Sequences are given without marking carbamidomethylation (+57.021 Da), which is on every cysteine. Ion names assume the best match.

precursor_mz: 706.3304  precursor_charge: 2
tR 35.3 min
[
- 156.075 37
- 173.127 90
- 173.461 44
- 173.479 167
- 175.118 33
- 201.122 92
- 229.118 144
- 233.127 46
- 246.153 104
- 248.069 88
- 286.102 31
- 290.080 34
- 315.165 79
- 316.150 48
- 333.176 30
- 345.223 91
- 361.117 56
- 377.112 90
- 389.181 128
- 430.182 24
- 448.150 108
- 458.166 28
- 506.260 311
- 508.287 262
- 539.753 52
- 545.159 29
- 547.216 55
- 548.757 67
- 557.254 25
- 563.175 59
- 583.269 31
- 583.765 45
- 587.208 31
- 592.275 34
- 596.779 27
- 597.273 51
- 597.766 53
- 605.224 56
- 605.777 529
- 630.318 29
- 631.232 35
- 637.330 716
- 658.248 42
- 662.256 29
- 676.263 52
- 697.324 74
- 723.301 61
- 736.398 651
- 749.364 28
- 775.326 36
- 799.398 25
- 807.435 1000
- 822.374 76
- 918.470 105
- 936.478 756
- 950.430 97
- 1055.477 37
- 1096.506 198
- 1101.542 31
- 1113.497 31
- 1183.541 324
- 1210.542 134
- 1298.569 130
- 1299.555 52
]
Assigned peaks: 175.118 = y1 +R, 246.153 = y2 +A, 345.223 = y3 +V, 508.287 = y4 +Y, 637.330 = y5 +E, 736.398 = y6 +V, 807.435 = y7 +A, 936.478 = y8 +E, 1096.506 = y9 +C, 548.757 = y9^2+, 1183.541 = y10 +S, 592.275 = y10^2+, 1298.569 = y11 +D, 229.118 = b2 +LD, 316.150 = b3 +S, 605.224 = b5 +CE, 676.263 = b6 +A, 775.326 = b7 +V, 918.470 = y8-18, 539.753 = y9-18^2+, 583.269 = y10-18^2+, 583.765 = y10-17^2+, 458.166 = b4-18, 587.208 = b5-18, 658.248 = b6-18, 201.122 = a2, 697.324 = precursor-18^2+, 248.069 = internal-SC, 290.080 = internal-CE, 361.117 = internal-CEA, 377.112 = internal-SCE, 448.150 = internal-SCEA
Ranking:
- LDSCEAVEYVAR	secure
Modified residues: only the fixed ones; Elemental formula: C59H94N16O22S; Error: +0.9 ppm; Explained intensity: 69%; Bonds covered: 11 of 11; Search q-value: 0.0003; Precursor neutral mass: 1410.646 Da

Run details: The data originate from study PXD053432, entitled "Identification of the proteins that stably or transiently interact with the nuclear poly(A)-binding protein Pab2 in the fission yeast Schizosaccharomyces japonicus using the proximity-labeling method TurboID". The sample was obtained from Schizosaccharomyces japonicus. Cells lysed in RIPA buffer; biotinylated proteins captured on streptavidin beads, trypsin-digested, desalted on SOLAµ plates; label-free nanoLC-MS/MS (Easy-nLC 1200, 60-min C18 gradient) on Orbitrap Fusion; MaxQuant search. The sample: material: vegetative cells; genotype: Pab2-TurboID fusion; treatment: bait: Pab2-TurboID proximity labeling; extract: streptavidin enrichment of biotinylated proteins. Digested with trypsin. Run on Orbitrap Fusion, fragmented with HCD.